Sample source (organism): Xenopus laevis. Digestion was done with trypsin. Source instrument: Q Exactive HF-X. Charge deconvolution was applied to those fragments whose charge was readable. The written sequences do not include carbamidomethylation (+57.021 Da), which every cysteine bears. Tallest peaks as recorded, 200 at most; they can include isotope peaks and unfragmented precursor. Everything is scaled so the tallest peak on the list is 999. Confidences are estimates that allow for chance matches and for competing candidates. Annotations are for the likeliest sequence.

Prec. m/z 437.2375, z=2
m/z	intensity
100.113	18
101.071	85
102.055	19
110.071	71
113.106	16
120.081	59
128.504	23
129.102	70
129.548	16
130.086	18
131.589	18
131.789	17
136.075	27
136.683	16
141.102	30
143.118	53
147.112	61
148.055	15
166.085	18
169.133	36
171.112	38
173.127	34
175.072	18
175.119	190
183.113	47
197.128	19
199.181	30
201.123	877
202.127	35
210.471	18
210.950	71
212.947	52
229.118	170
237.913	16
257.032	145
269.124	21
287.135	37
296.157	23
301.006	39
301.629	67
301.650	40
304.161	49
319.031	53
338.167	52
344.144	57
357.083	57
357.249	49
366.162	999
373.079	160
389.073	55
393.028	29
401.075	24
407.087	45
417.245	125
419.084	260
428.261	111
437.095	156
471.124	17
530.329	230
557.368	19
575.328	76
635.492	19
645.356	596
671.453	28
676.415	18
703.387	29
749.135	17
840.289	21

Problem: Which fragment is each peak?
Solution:
  102.055 E immonium
  175.119 y1
  201.123 a2
  202.127 a2 M+1
  229.118 b2
  287.135 y2-NH3
  304.161 y2
  344.144 b3
  417.245 y3
  530.329 y4
  645.356 y5

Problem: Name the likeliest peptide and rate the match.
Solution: DLDIIER
Match confidence: high
Not ruled out: VEDILER (very low)
Another sequence also explains some of the peaks.

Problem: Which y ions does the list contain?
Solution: y1, y2, y3, y4 and y5.

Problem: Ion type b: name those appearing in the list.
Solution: b2 and b3.

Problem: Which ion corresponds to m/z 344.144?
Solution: m/z 344.144 is assigned as b3, that is, the first 3 residues (DLD), charge 1+.